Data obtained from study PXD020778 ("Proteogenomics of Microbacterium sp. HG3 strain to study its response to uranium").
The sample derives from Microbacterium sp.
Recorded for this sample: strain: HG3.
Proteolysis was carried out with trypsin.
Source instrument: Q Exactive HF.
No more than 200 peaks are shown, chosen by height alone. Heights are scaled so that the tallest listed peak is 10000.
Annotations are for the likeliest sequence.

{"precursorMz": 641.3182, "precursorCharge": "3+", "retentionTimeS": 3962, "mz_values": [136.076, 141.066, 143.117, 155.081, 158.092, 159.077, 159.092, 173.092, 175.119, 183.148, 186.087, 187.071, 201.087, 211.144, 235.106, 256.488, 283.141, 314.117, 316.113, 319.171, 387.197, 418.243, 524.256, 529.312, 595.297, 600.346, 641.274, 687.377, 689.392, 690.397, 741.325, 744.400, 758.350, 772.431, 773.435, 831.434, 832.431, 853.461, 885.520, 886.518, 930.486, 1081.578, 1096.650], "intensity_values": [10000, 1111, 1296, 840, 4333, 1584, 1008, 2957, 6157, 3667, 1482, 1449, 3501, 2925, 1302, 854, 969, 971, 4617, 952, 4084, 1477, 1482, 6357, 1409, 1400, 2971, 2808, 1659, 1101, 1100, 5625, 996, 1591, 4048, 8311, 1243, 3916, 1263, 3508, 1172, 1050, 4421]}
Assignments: 175.119: y1 | 319.171: y3 | 529.312: y5 | 600.346: y6 | 687.377: y7 | 744.400: y8 | 831.434: y9 | 201.087: b2 | 758.350: b8 | 158.092: y1-NH3 | 314.117: b3-H2O | 741.325: b8-NH3 | 173.092: a2 | 141.066: int. SA-H2O | 159.077: int. SA | 183.148: int. PL-CO | 211.144: int. PL | 235.106: int. YA | 136.076: immonium Y | 832.431: y9 M+1
Best candidate: EAMGGNVVYAVSGSAPLGSR
Estimated probability: 0.99
Mods: none
Formula: C81H132N24O28S
Theoretical neutral mass: 1920.9364 Da
Bond coverage: 9 of 19
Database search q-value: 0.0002
Residues whose order the peaks leave open: E1-A2, M3-V8, Y9-V11, P16-L17, G18-S19